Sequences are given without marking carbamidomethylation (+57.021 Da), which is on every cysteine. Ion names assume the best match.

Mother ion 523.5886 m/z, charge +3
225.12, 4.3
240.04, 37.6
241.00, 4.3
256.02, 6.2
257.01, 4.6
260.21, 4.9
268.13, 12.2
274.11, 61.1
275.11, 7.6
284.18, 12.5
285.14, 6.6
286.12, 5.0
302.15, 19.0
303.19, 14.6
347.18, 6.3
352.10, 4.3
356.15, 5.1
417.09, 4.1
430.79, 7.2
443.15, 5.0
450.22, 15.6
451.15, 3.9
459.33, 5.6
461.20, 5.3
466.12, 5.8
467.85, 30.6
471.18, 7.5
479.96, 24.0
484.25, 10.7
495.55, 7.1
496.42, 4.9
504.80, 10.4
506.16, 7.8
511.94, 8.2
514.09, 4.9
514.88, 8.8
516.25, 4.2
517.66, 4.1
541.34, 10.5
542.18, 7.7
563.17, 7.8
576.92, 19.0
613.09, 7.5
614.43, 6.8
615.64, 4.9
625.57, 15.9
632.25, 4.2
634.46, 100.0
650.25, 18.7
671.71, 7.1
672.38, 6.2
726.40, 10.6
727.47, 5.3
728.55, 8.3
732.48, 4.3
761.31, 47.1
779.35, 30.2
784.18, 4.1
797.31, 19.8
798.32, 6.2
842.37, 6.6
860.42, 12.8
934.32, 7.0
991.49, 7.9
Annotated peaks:
- y2, 260.21
- a2, 274.11
- b2-H2O, 284.18
- b2, 302.15
- y3, 347.18
- b3, 417.09
- y8++, 467.85
- y4, 484.25
- y9++, 541.34
- y10++, 576.92
- y11-H2O++, 625.57
- y11++, 634.46
- y6, 726.40
- y7, 797.31
- y7 isotope, 798.32
Match: DWDAFHAIEHSLK
Probability: 99%
Mods: none; Chemical formula: C72H101N19O21; Calculated monoisotopic mass: 1567.7419 Da; Bonds covered: 9 of 12; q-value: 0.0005; Order not fixed by the main ion series: D1-W2, I8-E9, L12-K13

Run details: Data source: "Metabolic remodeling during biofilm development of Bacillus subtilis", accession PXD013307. The sample analysed here came from Bacillus subtilis subsp. subtilis NCIB 3610 = ATCC 6051 = DSM 10. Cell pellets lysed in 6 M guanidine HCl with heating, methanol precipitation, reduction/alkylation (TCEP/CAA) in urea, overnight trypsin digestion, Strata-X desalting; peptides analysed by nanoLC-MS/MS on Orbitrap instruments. Experimental condition: strain: NCIB 3610; material: pellicle biofilm cells; time: 32 h. The peptides result from digestion with trypsin. How were the ions fragmented? By HCD. Fragment tolerance: 0.5 m/z.